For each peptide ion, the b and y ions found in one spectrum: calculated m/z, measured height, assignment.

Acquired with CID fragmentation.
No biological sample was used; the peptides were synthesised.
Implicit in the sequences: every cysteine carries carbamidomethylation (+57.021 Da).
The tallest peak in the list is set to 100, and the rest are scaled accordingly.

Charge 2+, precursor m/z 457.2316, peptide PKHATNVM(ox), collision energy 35
x=166.053; height=85; ann=y(1)
x=226.155; height=44; ann=b(2)
x=265.122; height=43; ann=y(2)
x=344.658; height=3; ann=y(6)^2+
x=363.214; height=8; ann=b(3)
x=374.709; height=67; ann=b(7)^2+
x=379.165; height=21; ann=y(3)
x=408.705; height=12; ann=y(7)^2+
x=434.251; height=51; ann=b(4)
x=480.212; height=44; ann=y(4)
x=535.299; height=25; ann=b(5)
x=551.249; height=19; ann=y(5)
x=649.342; height=31; ann=b(6)
x=688.308; height=64; ann=y(6)
x=748.410; height=100; ann=b(7)
x=816.403; height=4; ann=y(7)

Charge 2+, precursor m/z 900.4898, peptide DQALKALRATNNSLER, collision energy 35
x=315.130; height=4; ann=b(3)
x=504.278; height=1; ann=y(4)
x=618.321; height=2; ann=y(5)
x=622.839; height=2; ann=y(11)^2+
x=627.346; height=2; ann=b(6)
x=686.886; height=2; ann=y(12)^2+
x=692.371; height=1; ann=b(13)^2+
x=732.363; height=1; ann=y(6)
x=740.430; height=2; ann=b(7)
x=743.428; height=1; ann=y(13)^2+
x=778.947; height=3; ann=y(14)^2+
x=813.434; height=3; ann=b(15)^2+
x=833.411; height=12; ann=y(7)
x=842.976; height=100; ann=y(15)^2+
x=904.448; height=3; ann=y(8)
x=1182.659; height=2; ann=b(11)
x=1296.702; height=1; ann=b(12)
x=1496.818; height=1; ann=b(14)
x=1625.861; height=10; ann=b(15)

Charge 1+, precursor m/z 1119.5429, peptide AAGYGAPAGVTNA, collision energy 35
x=461.235; height=2; ann=y(5)
x=588.278; height=1; ann=b(7)
x=629.325; height=100; ann=y(7)
x=659.315; height=10; ann=b(8)
x=700.362; height=10; ann=y(8)
x=716.336; height=2; ann=b(9)
x=757.384; height=10; ann=y(9)
x=815.405; height=58; ann=b(10)
x=916.452; height=17; ann=b(11)
x=920.447; height=5; ann=y(10)
x=977.469; height=36; ann=y(11)
x=1030.495; height=21; ann=b(12)

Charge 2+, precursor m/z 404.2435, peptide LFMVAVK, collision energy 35
x=147.113; height=1; ann=y(1)
x=246.181; height=1; ann=y(2)
x=261.160; height=32; ann=b(2)
x=317.218; height=3; ann=y(3)
x=347.701; height=2; ann=y(6)^2+
x=392.200; height=3; ann=b(3)
x=416.287; height=8; ann=y(4)
x=547.327; height=100; ann=y(5)
x=562.306; height=1; ann=b(5)
x=661.374; height=3; ann=b(6)
x=694.396; height=14; ann=y(6)

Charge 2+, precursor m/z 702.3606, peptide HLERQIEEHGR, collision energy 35
x=251.150; height=15; ann=b(2)
x=369.199; height=92; ann=y(3)
x=370.688; height=10; ann=y(6)^2+
x=380.193; height=5; ann=b(3)
x=498.242; height=67; ann=y(4)
x=512.768; height=41; ann=y(8)^2+
x=518.265; height=8; ann=b(8)^2+
x=536.294; height=15; ann=b(4)
x=577.289; height=10; ann=y(9)^2+
x=586.794; height=23; ann=b(9)^2+
x=615.305; height=10; ann=b(10)^2+
x=627.284; height=8; ann=y(5)
x=633.831; height=18; ann=y(10)^2+
x=664.353; height=26; ann=b(5)
x=740.369; height=10; ann=y(6)
x=777.437; height=10; ann=b(6)
x=868.427; height=18; ann=y(7)
x=906.479; height=87; ann=b(7)
x=1024.528; height=10; ann=y(8)
x=1035.522; height=100; ann=b(8)
x=1172.581; height=8; ann=b(9)
x=1229.602; height=13; ann=b(10)

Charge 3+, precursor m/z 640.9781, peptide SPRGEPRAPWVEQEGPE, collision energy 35
x=245.113; height=12; ann=y(2)
x=302.135; height=9; ann=y(3)
x=390.709; height=13; ann=b(7)^2+
x=426.228; height=4; ann=b(8)^2+
x=431.177; height=4; ann=y(4)
x=527.257; height=2; ann=b(5)
x=559.236; height=15; ann=y(5)
x=567.794; height=19; ann=b(10)^2+
x=617.328; height=36; ann=b(11)^2+
x=624.310; height=24; ann=b(6)
x=681.849; height=24; ann=b(12)^2+
x=688.278; height=13; ann=y(6)
x=697.839; height=2; ann=y(12)^2+
x=745.879; height=31; ann=b(13)^2+
x=762.360; height=4; ann=y(13)^2+
x=787.347; height=6; ann=y(7)
x=790.871; height=1; ann=y(14)^2+
x=810.400; height=62; ann=b(14)^2+
x=838.911; height=100; ann=b(15)^2+
x=851.448; height=3; ann=b(8)
x=868.921; height=22; ann=y(15)^2+
x=887.437; height=1; ann=b(16)^2+
x=1070.479; height=2; ann=y(9)

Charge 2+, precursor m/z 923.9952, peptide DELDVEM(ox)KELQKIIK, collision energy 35
x=358.161; height=9; ann=b(3)
x=373.281; height=18; ann=y(3)
x=473.188; height=36; ann=b(4)
x=501.376; height=18; ann=y(4)
x=572.256; height=18; ann=b(5)
x=629.434; height=18; ann=y(5)
x=687.905; height=73; ann=y(11)^2+
x=701.299; height=18; ann=b(6)
x=737.858; height=18; ann=b(12)^2+
x=742.519; height=27; ann=y(6)
x=745.418; height=36; ann=y(12)^2+
x=794.400; height=73; ann=b(13)^2+
x=801.960; height=55; ann=y(13)^2+
x=848.334; height=27; ann=b(7)
x=850.942; height=82; ann=b(14)^2+
x=866.482; height=100; ann=y(14)^2+
x=871.561; height=55; ann=y(7)
x=999.656; height=27; ann=y(8)
x=1105.472; height=27; ann=b(9)
x=1146.692; height=27; ann=y(9)
x=1218.556; height=18; ann=b(10)
x=1275.734; height=27; ann=y(10)
x=1346.614; height=27; ann=b(11)
x=1474.709; height=9; ann=b(12)
x=1489.829; height=9; ann=y(12)
x=1587.793; height=18; ann=b(13)

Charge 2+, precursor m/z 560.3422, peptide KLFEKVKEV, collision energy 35
x=242.186; height=11; ann=b(2)
x=247.129; height=5; ann=y(2)
x=301.697; height=3; ann=y(5)^2+
x=323.700; height=18; ann=b(5)^2+
x=375.224; height=24; ann=y(3)
x=389.255; height=8; ann=b(3)
x=437.281; height=21; ann=b(7)^2+
x=439.753; height=21; ann=y(7)^2+
x=474.292; height=11; ann=y(4)
x=496.295; height=32; ann=y(8)^2+
x=501.803; height=100; ann=b(8)^2+
x=518.297; height=8; ann=b(4)
x=602.387; height=13; ann=y(5)
x=646.392; height=13; ann=b(5)
x=731.430; height=13; ann=y(6)
x=745.461; height=18; ann=b(6)
x=873.556; height=32; ann=b(7)
x=878.498; height=55; ann=y(7)
x=991.582; height=37; ann=y(8)
x=1002.598; height=3; ann=b(8)

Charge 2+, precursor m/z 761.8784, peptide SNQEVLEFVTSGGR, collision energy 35
x=232.140; height=2; ann=y(2)
x=289.162; height=15; ann=y(3)
x=330.141; height=4; ann=b(3)
x=376.194; height=33; ann=y(4)
x=459.183; height=14; ann=b(4)
x=477.242; height=73; ann=y(5)
x=558.252; height=26; ann=b(5)
x=576.310; height=41; ann=y(6)
x=597.312; height=1; ann=y(11)^2+
x=661.341; height=24; ann=y(12)^2+
x=671.336; height=23; ann=b(6)
x=718.362; height=3; ann=y(13)^2+
x=723.378; height=76; ann=y(7)
x=800.378; height=27; ann=b(7)
x=852.421; height=70; ann=y(8)
x=947.447; height=21; ann=b(8)
x=965.505; height=100; ann=y(9)
x=1046.515; height=40; ann=b(9)
x=1064.573; height=33; ann=y(10)
x=1147.563; height=23; ann=b(10)
x=1193.616; height=18; ann=y(11)
x=1234.595; height=10; ann=b(11)
x=1291.616; height=2; ann=b(12)
x=1321.675; height=3; ann=y(12)
x=1348.638; height=3; ann=b(13)